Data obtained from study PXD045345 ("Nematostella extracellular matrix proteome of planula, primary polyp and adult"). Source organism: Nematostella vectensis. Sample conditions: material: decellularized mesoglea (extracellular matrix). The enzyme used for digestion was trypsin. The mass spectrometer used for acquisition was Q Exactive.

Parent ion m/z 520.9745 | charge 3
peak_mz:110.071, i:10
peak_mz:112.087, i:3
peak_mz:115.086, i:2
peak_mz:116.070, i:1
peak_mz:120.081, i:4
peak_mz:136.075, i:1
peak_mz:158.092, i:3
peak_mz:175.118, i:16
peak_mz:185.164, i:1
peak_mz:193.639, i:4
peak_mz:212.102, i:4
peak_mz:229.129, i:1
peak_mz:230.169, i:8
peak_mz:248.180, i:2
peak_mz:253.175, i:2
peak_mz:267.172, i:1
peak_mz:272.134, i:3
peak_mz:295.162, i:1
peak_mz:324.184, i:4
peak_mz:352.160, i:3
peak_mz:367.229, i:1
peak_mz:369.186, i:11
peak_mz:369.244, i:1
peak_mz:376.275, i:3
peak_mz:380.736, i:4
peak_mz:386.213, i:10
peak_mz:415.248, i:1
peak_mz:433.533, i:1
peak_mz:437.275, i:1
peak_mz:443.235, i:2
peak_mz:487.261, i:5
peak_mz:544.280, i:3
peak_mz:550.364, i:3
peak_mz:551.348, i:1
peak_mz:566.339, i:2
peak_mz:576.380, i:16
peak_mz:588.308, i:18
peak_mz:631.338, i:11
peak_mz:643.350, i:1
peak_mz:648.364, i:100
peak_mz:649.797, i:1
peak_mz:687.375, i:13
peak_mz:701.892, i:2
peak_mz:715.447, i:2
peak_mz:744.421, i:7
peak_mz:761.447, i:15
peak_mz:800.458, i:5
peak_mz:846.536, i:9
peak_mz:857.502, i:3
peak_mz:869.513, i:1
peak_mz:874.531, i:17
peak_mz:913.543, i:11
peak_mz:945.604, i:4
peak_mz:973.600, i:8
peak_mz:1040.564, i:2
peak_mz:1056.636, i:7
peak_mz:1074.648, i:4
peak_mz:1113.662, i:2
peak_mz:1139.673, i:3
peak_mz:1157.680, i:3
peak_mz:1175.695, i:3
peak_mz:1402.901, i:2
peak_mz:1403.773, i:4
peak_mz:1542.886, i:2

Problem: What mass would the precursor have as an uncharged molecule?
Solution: It comes to 1559.902 Da, via (m/z − 1.00728) × 3.

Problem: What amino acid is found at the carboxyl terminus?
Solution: Arginine (R)

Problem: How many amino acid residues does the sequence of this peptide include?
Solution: Residue count: 11.

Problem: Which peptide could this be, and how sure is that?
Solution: [TMT6plex]-RFDILVTTPNR - 99%

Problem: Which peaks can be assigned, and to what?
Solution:
imm R-NH3 112.087
imm F 120.081
y1-NH3+ 158.092
y1+ 175.118
b1++ 193.639
internal PN 212.102
tag ion 230.169
b2++ 267.172
y2-NH3+ 272.134
y3-NH3+ 369.186
y3+ 386.213
y4+ 487.261
y5+ 588.308
b3-NH3+ 631.338
b3+ 648.364
y6+ 687.375
b4-NH3+ 744.421
b4+ 761.447
y7+ 800.458
a5+ 846.536
b5-NH3+ 857.502
b5+ 874.531
y8+ 913.543
a6+ 945.604
b6+ 973.600
b7-H2O+ 1056.636
b7+ 1074.648
b8-H2O+ 1157.680
b8+ 1175.695

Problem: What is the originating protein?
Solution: Probable ATP-dependent RNA helicase DDX52 (NEMVEDRAFT_v1g116885, A7SFZ1), residues 167 to 177.